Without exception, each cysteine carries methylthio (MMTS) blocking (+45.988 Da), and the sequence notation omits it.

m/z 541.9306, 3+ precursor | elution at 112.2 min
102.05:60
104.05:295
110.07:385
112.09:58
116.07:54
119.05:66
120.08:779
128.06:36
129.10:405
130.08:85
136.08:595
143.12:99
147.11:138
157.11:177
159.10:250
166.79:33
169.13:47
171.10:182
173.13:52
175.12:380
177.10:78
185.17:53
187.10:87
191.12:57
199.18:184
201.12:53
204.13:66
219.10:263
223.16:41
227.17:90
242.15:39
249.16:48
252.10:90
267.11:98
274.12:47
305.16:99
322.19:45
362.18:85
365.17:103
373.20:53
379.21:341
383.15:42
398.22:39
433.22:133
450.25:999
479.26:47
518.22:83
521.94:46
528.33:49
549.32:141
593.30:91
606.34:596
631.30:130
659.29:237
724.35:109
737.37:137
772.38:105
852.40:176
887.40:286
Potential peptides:
* YMNHLIDMGVAGFR (99%)
Formula: C72H110N20O19S2 | Theoretical neutral mass: 1622.7698 Da | Mass error: +0.1 ppm | Intensity explained: 68% | Bonds covered: 9 of 13 | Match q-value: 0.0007 | Measured neutral mass: 1622.770 Da | Stretches of unproven order: Y1-L5
Peaks accounted for: imm(M) = 104.05; imm(H) = 110.07; imm(R-NH3) = 112.09; imm(F) = 120.08; imm(Y) = 136.08; y(1)-H2O+ = 157.11; y(1)+ = 175.12; LI-CO internal = 199.18; LI internal = 227.17; a(2)+ = 267.11; y(2)-NH3+ = 305.16; y(2)+ = 322.19; y(3)-NH3+ = 362.18; y(3)+ = 379.21; MNH internal = 383.15; y(4)-NH3+ = 433.22; y(4)+ = 450.25; y(5)+ = 549.32; y(6)+ = 606.34; a(5)+ = 631.30; b(5)+ = 659.29; y(7)+ = 737.37; b(6)+ = 772.38; y(8)+ = 852.40; b(7)+ = 887.40

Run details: The sample analysed here came from Gallus gallus. The protease used was trypsin. Mass spectrometer: Q Exactive.